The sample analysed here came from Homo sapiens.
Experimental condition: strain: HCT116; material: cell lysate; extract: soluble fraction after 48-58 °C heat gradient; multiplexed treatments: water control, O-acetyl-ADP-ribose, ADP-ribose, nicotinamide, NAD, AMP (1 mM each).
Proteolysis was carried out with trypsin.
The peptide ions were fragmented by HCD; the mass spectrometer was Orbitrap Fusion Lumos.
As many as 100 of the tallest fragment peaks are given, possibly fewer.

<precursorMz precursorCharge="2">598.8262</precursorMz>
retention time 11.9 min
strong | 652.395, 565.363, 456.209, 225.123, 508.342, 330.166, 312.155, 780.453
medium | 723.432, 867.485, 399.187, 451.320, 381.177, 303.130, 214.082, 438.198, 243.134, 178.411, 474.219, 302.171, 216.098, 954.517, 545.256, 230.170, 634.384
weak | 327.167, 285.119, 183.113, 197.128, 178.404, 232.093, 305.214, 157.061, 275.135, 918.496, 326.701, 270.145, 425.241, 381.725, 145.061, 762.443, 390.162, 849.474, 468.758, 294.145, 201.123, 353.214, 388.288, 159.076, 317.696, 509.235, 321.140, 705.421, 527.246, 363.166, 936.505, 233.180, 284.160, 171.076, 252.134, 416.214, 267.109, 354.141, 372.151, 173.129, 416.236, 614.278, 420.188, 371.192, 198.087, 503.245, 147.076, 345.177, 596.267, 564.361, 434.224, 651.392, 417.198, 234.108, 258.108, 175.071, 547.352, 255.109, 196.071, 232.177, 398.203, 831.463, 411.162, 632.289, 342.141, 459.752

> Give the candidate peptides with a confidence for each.
[Acetyl]-SLSSGASGGK[TMTpro] (0.99)

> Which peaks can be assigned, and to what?
451.32 -> y1 +K[TMTpro] | 508.34 -> y2 +G | 565.36 -> y3 +G | 652.40 -> y4 +S | 723.43 -> y5 +A | 780.45 -> y6 +G | 867.49 -> y7 +S | 954.52 -> y8 +S | 243.13 -> b2 +[Acetyl]-SL | 330.17 -> b3 +S | 417.20 -> b4 +S | 474.22 -> b5 +G | 545.26 -> b6 +A | 632.29 -> b7 +S | 547.35 -> y3-18 | 634.38 -> y4-18 | 705.42 -> y5-18 | 353.21 -> y5-18^2 | 762.44 -> y6-18 | 381.73 -> y6-18^2 | 849.47 -> y7-18 | 425.24 -> y7-18^2 | 936.51 -> y8-18 | 468.76 -> y8-18^2 | 225.12 -> b2-18 | 312.16 -> b3-18 | 399.19 -> b4-18 | 456.21 -> b5-18 | 527.25 -> b6-18 | 614.28 -> b7-18 | 302.17 -> a3 | 145.06 -> SG internal | 147.08 -> SS-28 internal | 157.06 -> SS-18 internal | 159.08 -> AS internal | 173.13 -> LS-28 internal | 175.07 -> SS internal | 183.11 -> LS-18 internal | 198.09 -> SGA-18 internal | 201.12 -> LS internal | 214.08 -> SSG-18 internal | 216.10 -> SGA internal | 232.09 -> SSG internal | 303.13 -> SSGA internal | 345.18 -> LSSG internal | 305.21 -> tag ion

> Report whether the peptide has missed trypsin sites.
No site was missed.

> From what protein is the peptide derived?
Zinc finger protein 609 (ZNF609, O15014), residues 2 to 11.